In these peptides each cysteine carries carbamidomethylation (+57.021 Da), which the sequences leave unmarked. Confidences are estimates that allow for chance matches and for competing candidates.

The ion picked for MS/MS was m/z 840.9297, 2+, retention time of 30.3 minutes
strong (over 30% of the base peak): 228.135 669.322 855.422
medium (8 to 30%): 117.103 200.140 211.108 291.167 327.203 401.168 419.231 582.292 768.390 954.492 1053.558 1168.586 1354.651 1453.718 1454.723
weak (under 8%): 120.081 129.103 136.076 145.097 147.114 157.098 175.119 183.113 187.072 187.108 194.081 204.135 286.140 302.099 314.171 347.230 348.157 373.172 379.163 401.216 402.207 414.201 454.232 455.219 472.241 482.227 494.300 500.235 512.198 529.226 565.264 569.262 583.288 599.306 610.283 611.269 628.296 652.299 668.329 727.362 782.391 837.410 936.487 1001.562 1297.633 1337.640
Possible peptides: {"VQVGEDVVSVSYQSGK": "99%"}
Elemental formula: C72H117N19O27; Monoisotopic mass: 1679.8366 Da; Error: +4.9 ppm; Share of listed intensity explained: 80%; Protein match: Vitellogenin B (A0A4Y5R7W2); Position in protein: 1117-1132; Measured neutral mass: 1679.845 Da
Explained peaks: b2 at 228.135; y6 at 669.322; y8 at 855.422; b2-NH3 at 211.108; y9 at 954.492; y13 at 1354.651; y14 iso1 at 1454.723; internal VGED at 401.168; y14 at 1453.718; y3 at 291.167; b3 at 327.203; a2 at 200.140; y5 at 582.292; y7 at 768.390; y11 at 1168.586; y10 at 1053.558; internal GED at 302.099; y1-H2O at 129.103; internal VGE at 286.140; y2 at 204.135; internal GE at 187.072; y1 at 147.114; b6-NH3 at 611.269; y4-H2O at 401.216; y12 at 1297.633; b6-H2O at 610.283; internal DVV at 314.171; b6 at 628.296; b7 at 727.362; internal SYQ at 379.163; imm. Y at 136.076; y5-NH3 at 565.264; internal VG at 157.098; y9-H2O at 936.487; y2-NH3 at 187.108; y15-H2O^2+ at 782.391; y6-NH3 at 652.299; internal QVGE at 414.201; y8-H2O at 837.410

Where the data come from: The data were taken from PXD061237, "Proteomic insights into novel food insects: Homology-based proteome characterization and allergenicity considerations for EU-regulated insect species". Six edible insect species were profiled by nanoflow LC-MS/MS to build homology-based protein databases and detect allergens. The design compares species rather than treatments. Enzyme: trypsin. The peptides were measured on Q Exactive HF.